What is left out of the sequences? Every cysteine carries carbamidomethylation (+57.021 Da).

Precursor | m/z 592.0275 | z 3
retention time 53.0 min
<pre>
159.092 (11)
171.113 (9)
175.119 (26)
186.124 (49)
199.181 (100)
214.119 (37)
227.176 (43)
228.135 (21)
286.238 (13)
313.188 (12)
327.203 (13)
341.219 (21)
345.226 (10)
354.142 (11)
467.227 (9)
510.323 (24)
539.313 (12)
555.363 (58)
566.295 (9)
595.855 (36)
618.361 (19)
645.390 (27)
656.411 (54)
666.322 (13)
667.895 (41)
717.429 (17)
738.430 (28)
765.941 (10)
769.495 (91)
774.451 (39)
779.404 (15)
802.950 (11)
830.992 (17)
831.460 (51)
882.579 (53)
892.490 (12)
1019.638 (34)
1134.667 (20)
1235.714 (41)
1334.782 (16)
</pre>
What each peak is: y1 +R at 175.119; y3 +GL at 345.226; y5 +PI at 555.363; y6 +T at 656.411; y7 +L at 769.495; y8 +L at 882.579; y9 +H at 1019.638; y9++ at 510.323; y10 +D at 1134.667; y11 +T at 1235.714; y11++ at 618.361; y12 +V at 1334.782; y12++ at 667.895; y13++ +V at 717.429; y14++ +N at 774.451; y15++ +L at 830.992; b2 +IL at 227.176; b3 +N at 341.219; b8 at 892.490; y14-NH3++ at 765.941; a2 at 199.181; internal IG at 171.113; internal NV-CO at 186.124; internal NV at 214.119; internal LN at 228.135; internal NVV at 313.188; internal LNV at 327.203; internal TDH at 354.142; internal TDHL at 467.227
Match: ILNVVTDHLLTPIGLR
Certainty: 0.99
PTMs: none | Formula: C81H140N22O22 | Calculated monoisotopic mass: 1773.0513 Da | Error: +5.3 ppm | Matched intensity: 80% | Bonds covered: 13 of 15 | Species: Candidatus Nitrospira | Observed mass: 1773.061 Da

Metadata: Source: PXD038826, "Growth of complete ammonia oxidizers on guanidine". Sample origin: Candidatus Nitrospira inopinata. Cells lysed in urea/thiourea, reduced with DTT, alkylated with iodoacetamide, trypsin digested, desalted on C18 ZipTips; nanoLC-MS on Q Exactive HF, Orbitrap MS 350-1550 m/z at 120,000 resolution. Proteins were proteolysed with trypsin. Acquired on Q Exactive HF with HCD.